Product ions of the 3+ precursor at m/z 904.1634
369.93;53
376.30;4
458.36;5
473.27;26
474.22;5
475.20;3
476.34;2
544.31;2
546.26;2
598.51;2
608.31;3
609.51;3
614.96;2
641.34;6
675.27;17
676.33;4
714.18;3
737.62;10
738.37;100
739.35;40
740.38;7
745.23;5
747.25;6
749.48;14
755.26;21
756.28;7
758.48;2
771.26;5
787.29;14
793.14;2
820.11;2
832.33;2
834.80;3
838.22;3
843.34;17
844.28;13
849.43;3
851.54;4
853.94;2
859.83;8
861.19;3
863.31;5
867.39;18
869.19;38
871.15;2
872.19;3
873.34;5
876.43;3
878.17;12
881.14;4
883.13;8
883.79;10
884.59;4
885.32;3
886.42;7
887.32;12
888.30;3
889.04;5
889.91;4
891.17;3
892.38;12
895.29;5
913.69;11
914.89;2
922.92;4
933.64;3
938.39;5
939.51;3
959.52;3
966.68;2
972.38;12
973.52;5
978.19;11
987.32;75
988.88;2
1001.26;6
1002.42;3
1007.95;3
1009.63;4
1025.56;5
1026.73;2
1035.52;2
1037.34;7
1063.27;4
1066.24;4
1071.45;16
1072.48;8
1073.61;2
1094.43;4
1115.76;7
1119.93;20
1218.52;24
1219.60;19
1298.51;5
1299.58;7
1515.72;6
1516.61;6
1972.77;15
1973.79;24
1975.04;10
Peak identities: 369.93 [y5(2+)], 376.30 [y1], 473.27 [y2], 474.22 [y2+i], 544.31 [y3], 546.26 [b3], 641.34 [y4], 675.27 [b4], 676.33 [b4+i], 738.37 [y5], 739.35 [y5+i], 749.48 [b12-18(2+)], 755.26 [b5-17], 756.28 [b5-17+i], 758.48 [b12(2+)], 787.29 [b13(2+)], 843.34 [b14(2+)], 849.43 [y6-18], 867.39 [y6], 887.32 [b15(2+)], 938.39 [y7], 939.51 [y7+i], 972.38 [b7], 973.52 [b7+i], 978.19 [b17-18(2+)], 987.32 [b17(2+)], 1025.56 [y8], 1026.73 [y8+i], 1035.52 [b18(2+)], 1071.45 [b8], 1072.48 [b8+i], 1119.93 [b20(2+)], 1218.52 [b9], 1219.60 [b9+i], 1298.51 [b10-17], 1515.72 [b12], 1516.61 [b12+i], 1972.77 [b17]
Peptide call: [TMT6plex]-QSTEPSIVM[Oxidation]PSIGLSAEPPAPK[TMT6plex]
Match confidence: very strong
Lower-ranked matches: none
PTMs: a TMT 6/10/11-plex tag on the N-terminus, oxidation on M9 and a TMT 6/10/11-plex tag on K22; Error: +0.7 ppm; Intensity explained: 63%; Source protein: Microtubule-associated protein 2 (Map2, P20357); Position in protein: 237-258; Neutral mass: 2709.468 Da; Residues whose order the peaks leave open: Q1-T3, P5-I7, P10-I12

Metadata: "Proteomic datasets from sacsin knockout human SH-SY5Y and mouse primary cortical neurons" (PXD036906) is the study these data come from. The sample was sourced from Mus musculus. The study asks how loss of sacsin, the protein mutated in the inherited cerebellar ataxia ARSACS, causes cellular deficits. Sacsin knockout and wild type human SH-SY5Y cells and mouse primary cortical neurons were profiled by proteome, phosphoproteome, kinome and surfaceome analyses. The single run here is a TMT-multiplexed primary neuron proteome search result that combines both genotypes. Protein cleavage by trypsin. Which fragmentation method? CID. Fragments were measured at unit resolution, so match them within 0.5 m/z.